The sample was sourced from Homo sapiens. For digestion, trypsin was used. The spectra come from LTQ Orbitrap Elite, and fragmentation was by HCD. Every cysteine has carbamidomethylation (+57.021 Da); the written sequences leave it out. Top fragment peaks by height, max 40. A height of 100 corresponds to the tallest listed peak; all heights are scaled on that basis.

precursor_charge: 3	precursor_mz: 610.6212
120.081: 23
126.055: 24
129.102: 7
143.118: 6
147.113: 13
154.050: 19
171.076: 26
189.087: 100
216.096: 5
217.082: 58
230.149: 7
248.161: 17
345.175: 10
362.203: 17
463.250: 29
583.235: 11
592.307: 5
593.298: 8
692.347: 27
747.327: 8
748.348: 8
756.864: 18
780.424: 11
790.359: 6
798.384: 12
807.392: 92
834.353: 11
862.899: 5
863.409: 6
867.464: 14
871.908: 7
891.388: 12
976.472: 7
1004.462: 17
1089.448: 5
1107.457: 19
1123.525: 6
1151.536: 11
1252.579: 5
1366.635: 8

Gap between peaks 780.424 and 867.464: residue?
Gap 87.040: serine (S), residue mass 87.032.

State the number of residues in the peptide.
17 residues long.

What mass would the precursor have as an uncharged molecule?
The calculation (m/z − 1.00728) × 3 returns 1828.842 Da.

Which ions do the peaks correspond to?
120.08: immonium F, 129.10: y1-18, 147.11: y1, 189.09: a2, 216.10: TN internal, 217.08: b2, 230.15: y2-18, 248.16: y2, 345.18: y3-17, 362.20: y3, 463.25: y4, 592.31: y5-18, 593.30: y5-17, 692.35: y13(2+), 747.33: b7, 748.35: y14-17(2+), 756.86: y14(2+), 780.42: y7, 798.38: y15-18(2+), 807.39: y15(2+), 834.35: b8, 867.46: y8, 871.91: y16(2+), 1089.45: b11-18, 1107.46: b11, 1123.53: y11-17

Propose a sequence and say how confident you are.
SETESRGSESGIFTNTK (prob. 0.99)

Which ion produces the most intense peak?
m/z 189.087 is labelled a2, which refers to the first 2 residues (SE), charge 1+, minus CO.

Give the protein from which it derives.
Fibrinogen alpha chain (FGA, P02671), residues 542 to 558.